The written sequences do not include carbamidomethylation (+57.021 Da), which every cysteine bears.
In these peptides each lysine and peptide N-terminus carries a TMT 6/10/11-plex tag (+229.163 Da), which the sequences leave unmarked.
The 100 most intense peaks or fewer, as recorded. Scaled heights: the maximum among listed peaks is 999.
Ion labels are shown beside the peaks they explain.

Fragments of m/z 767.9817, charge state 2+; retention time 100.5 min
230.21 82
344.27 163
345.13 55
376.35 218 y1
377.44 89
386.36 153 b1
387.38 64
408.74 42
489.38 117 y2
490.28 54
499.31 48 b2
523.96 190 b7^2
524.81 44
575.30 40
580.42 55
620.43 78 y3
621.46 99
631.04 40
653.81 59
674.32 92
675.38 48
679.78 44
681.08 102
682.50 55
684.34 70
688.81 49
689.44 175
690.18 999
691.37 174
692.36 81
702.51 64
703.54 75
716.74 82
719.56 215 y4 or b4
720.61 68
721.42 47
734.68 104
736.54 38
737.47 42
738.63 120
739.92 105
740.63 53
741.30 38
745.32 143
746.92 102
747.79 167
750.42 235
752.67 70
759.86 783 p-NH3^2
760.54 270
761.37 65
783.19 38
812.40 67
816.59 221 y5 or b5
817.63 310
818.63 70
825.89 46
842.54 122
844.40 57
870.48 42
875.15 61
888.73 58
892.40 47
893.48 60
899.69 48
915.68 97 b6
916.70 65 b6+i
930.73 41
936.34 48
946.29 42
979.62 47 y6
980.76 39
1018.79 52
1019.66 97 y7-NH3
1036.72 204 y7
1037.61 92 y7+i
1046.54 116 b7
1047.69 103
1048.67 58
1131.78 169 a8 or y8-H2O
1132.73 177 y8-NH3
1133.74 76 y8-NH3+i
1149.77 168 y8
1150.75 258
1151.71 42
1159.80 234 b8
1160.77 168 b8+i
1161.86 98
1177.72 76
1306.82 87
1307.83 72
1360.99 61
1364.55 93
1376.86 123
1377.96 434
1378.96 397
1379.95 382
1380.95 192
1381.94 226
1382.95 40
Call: RIGYPVMIK
Probability: 0.99
Modified residues: only the fixed ones; Molecular formula: C66[13C]8H125N15[15N]2O15S; Monoisotopic mass: 1533.9471 Da; Bond coverage: 6 of 8; From protein: Methylcrotonoyl-CoA carboxylase subunit alpha, mitochondrial (MCCC1, Q96RQ3); Measured neutral mass: 1533.949 Da

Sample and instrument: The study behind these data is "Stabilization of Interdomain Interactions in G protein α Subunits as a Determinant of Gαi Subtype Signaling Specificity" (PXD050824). Source species: Homo sapiens. The proteins were cleaved with trypsin. Spectra were acquired by CID fragmentation; the instrument was Orbitrap Fusion. Fragment m/z values are accurate only to about 0.5.